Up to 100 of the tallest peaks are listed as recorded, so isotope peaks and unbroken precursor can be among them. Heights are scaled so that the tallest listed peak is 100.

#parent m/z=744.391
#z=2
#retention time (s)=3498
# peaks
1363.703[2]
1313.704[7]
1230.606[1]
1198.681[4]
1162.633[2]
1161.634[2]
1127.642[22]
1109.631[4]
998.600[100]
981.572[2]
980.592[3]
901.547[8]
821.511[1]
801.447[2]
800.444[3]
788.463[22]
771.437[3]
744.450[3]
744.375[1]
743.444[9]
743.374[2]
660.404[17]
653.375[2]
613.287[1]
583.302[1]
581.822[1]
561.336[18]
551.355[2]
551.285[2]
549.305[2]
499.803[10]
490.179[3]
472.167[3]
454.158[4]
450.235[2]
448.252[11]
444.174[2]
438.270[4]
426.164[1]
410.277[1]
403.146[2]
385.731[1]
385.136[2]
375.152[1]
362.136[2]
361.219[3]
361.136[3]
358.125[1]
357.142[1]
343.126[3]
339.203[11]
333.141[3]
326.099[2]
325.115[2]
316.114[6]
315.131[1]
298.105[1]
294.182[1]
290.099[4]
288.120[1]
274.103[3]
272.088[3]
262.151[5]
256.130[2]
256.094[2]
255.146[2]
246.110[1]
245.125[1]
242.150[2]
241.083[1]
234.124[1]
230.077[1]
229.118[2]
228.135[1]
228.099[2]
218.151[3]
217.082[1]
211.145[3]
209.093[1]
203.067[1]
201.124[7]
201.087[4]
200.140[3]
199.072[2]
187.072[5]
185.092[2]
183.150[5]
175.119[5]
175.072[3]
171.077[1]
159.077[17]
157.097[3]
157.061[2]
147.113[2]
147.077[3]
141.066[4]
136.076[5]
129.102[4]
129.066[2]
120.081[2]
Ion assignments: 175.12 y1, 262.15 y2, 361.22 y3, 448.25 y4, 561.34 y5, 660.40 y6, 788.46 y7, 901.55 y8, 998.60 y9, 499.80 y9++, 1127.64 y10, 1198.68 y11, 1313.70 y12, 175.07 b2, 290.10 b3, 361.14 b4, 490.18 b5, 245.13 y2-NH3, 771.44 y7-NH3, 385.73 y7-H2O++, 980.59 y9-H2O, 981.57 y9-NH3, 1109.63 y10-H2O, 157.06 b2-H2O, 272.09 b3-H2O, 343.13 b4-H2O, 472.17 b5-H2O, 147.08 a2, 333.14 a4, 159.08 internal N[+0.9840]A-CO, 183.15 internal PL-CO, 187.07 internal N[+0.9840]A, 200.14 internal QV-CO, 201.09 internal AE, 201.12 internal LS, 203.07 internal SN[+0.9840], 211.15 internal PL, 228.14 internal QV, 242.15 internal LQ, 256.09 internal SN[+0.9840]A-H2O, 274.10 internal SN[+0.9840]A, 298.11 internal N[+0.9840]AE-H2O, 316.11 internal N[+0.9840]AE, 339.20 internal PLQ, 403.15 internal SN[+0.9840]AE, 438.27 internal PLQV, 551.36 internal PLQVL
Peptide call: SSN[+0.9840]AEPLQVLSVSR
Match confidence: 0.99
Molecular formula: C62H106N18O24
Source protein: Chymotrypsin-like protease CTRL-1 (CTRL, P40313)
Residues whose order the peaks leave open: none

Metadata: This sample is of Homo sapiens origin. Conditions of this sample: clinical group: histologically normal; time: adult; material: pancreas; extract: basic reversed-phase peptide fractionation; method: basic reversed-phase fractionation, LTQ Orbitrap Elite; fraction: 09. Proteins were subjected to digestion with trypsin. Peptides were fragmented with HCD.